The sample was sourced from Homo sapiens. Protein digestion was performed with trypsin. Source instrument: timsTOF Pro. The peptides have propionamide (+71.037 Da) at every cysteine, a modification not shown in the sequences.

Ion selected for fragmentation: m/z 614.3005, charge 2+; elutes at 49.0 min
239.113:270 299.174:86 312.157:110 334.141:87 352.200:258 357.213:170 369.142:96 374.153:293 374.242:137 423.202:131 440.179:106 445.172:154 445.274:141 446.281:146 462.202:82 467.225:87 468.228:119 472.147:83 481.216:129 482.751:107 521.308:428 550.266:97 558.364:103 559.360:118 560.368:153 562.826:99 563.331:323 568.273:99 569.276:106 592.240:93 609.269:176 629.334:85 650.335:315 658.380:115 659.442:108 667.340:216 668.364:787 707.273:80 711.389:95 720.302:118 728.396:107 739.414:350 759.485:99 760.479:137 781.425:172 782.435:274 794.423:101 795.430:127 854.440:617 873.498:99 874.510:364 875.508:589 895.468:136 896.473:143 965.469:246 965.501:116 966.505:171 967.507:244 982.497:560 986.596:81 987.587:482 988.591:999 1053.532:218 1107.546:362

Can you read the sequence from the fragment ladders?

The precursor is at m/z 614.3005, its charge is 2+, and its neutral mass is 1226.586 Da.

y-ion ladder, read starting at the C-terminus, from H2O plus a proton (19.018):
y? 374.242: +355.224 = a gap of unknown composition
y? 521.308: +147.066 = F
y? 668.364: +147.056 = F
y? 739.414: +71.050 = A
y? 854.440: +115.026 = D
y? 982.497: +128.057 = Q
y? 1053.532: +71.035 = A
Taking the last y ion from MH+ leaves 174.06 = C(+71.04)

The b series is read from the N-terminus and starts from a proton (1.007):
b? 374.153: +373.146 = a gap of unknown composition
b? 707.273: +333.120 = a gap that could be M(+15.99) + W

Together the steps give CAQDAFF[gap 355.224], with each open stretch written as its mass.

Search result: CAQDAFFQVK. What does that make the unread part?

QVK weighs 355.222, for the gap of 355.224.
The whole peptide comes to 1226.575 Da, against 1226.586 measured.

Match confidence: 0.99
Peak annotations:
y3 374.242
y4 521.308
y5 668.364
y6 739.414
y7 854.440
y8 982.497
y9 1053.532
b3 374.153
b6 707.273
y3-NH3 357.213
y8-NH3 965.469
y8-H2O++ 482.751
b4-NH3 472.147
DAF internal 334.141
FFQ internal 423.202